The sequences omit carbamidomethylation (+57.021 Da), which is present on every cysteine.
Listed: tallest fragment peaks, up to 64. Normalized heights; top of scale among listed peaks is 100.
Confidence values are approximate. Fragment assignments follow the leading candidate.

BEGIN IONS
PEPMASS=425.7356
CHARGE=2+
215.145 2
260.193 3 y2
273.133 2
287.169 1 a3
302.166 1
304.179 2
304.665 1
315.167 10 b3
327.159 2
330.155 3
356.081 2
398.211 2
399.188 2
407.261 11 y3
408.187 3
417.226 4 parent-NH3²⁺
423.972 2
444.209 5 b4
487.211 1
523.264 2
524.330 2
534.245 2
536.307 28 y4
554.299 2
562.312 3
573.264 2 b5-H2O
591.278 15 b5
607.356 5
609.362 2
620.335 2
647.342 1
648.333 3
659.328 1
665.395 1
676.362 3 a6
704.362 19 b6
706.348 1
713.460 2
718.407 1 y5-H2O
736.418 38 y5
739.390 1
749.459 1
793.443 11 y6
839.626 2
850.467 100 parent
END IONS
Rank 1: GGK(lac)EFLK (prob. 0.65)

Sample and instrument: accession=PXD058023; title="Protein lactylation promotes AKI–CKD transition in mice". The sample is from Mus musculus. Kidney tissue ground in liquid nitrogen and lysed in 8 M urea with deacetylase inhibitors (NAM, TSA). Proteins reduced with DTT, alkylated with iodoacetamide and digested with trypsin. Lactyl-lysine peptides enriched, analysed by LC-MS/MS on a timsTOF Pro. Sample details: material: kidney. Enzyme: trypsin. Spectra were acquired on timsTOF Pro. Peaks come from MaxQuant's processed lists, in which most multiply charged fragments are given as 1+.